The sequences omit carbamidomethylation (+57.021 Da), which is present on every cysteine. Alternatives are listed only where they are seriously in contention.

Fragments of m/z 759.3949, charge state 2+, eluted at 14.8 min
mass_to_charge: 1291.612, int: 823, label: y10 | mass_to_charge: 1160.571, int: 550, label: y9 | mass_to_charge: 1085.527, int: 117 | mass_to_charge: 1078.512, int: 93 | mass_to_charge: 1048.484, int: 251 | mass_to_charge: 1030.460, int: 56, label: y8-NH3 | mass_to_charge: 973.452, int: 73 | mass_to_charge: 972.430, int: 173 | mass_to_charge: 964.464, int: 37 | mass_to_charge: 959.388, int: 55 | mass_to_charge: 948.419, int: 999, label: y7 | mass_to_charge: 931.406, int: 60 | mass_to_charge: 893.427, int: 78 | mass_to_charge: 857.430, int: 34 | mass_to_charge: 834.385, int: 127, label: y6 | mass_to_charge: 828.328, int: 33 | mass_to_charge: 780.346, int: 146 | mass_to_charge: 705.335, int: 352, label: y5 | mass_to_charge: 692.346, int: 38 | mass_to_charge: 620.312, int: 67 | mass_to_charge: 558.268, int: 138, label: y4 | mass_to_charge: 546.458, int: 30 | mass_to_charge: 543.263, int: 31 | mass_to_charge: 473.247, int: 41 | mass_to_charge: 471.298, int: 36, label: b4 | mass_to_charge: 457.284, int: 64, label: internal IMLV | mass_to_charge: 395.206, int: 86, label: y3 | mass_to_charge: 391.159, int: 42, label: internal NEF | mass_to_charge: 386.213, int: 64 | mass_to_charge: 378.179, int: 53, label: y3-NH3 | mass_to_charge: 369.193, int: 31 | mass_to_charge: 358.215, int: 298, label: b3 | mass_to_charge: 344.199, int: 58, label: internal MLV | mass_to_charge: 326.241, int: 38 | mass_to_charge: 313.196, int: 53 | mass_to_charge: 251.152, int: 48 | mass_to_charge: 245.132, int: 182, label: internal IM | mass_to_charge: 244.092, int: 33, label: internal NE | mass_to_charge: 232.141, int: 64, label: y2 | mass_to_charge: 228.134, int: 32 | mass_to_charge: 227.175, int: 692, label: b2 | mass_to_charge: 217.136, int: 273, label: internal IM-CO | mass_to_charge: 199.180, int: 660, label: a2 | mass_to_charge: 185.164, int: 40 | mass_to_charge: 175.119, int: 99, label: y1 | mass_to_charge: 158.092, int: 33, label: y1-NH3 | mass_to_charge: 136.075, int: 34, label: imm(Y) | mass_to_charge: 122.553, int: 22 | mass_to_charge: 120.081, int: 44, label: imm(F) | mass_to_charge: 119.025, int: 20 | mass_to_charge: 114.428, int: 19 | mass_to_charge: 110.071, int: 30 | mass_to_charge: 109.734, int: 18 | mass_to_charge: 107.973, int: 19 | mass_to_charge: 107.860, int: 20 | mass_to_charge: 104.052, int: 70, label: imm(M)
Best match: LIMLVNEFYYGR
How sure: 0.99
Calculated mass: 1516.7748 Da
Error: +0.3 ppm
Intensity explained: 76%
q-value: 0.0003
Neutral mass: 1516.775 Da

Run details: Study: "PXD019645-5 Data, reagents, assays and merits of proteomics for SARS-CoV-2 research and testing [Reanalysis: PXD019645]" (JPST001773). Digest: trypsin. The spectra were recorded on Orbitrap Fusion Lumos.